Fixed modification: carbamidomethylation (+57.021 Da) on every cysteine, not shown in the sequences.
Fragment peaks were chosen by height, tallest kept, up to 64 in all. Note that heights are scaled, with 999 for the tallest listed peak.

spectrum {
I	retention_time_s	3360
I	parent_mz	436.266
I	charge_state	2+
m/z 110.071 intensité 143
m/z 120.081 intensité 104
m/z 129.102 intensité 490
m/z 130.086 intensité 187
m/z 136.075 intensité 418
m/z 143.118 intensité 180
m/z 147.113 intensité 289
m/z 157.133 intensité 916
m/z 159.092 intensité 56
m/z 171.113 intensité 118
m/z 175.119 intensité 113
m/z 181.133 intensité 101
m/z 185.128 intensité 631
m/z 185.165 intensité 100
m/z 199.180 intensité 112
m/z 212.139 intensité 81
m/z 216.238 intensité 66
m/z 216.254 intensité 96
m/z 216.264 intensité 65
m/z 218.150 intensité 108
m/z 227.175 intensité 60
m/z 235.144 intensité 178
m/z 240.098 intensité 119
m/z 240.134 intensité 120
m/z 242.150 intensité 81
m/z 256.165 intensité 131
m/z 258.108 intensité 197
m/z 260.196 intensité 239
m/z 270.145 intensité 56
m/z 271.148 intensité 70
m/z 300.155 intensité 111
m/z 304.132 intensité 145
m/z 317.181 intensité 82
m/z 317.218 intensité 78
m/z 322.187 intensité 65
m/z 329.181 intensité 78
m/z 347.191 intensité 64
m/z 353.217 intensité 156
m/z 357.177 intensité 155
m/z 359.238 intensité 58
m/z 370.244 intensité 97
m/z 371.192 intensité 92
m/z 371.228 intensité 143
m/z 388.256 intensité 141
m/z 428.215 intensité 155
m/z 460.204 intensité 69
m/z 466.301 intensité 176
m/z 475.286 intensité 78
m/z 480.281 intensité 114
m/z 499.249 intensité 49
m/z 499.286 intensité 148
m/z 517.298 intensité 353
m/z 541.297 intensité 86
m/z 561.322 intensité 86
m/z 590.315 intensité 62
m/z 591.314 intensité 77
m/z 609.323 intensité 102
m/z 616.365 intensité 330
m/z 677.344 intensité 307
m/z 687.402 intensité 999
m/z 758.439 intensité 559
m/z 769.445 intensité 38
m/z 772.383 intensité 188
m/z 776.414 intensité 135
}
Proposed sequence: LAAVEQLK
Confidence in the match: 99%
Other possibilities: n/a
Theoretical neutral mass: 870.5175 Da; Cleavages seen: 7 of 7; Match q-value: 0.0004; Source protein: Signal recognition particle protein (ffh, B9L6B6); Residues: 136-143; Observed mass: 870.517 Da
Marked peaks: 687.402 (y6); 157.133 (a2); 185.128 (b2); 758.439 (y7); 129.102 (y1-H2O); 517.298 (y4); 616.365 (y5); 147.113 (y1); 260.196 (y2); 258.108 (int EQ); 130.086 (y1-NH3); 143.118 (int AV-CO); 357.177 (int VEQ); 428.215 (int AVEQ); 499.286 (y4-H2O); 371.228 (y3-NH3); 388.256 (y3); 256.165 (b3); 240.098 (int EQ-H2O); 171.113 (int AV); 300.155 (int AVE); 370.244 (y3-H2O); 371.192 (int EQL); 242.150 (int QL)
Probably mixed in: M[Oxidation]GVLLVSDKEAK (3+), giving 218.150 (y2); 304.132 (b3); 347.191 (y3); 475.286 (y4); 590.315 (y5); 677.344 (y6); 776.414 (y7)

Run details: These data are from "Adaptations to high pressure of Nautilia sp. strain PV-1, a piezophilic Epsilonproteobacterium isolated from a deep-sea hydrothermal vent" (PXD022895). Origin (species): Nautilia sp. PV-1. Conditions of this sample: strain: PV-1; material: cells; genome: NZ_CP026530. Digestion enzyme: trypsin. Instrument used: Q Exactive HF.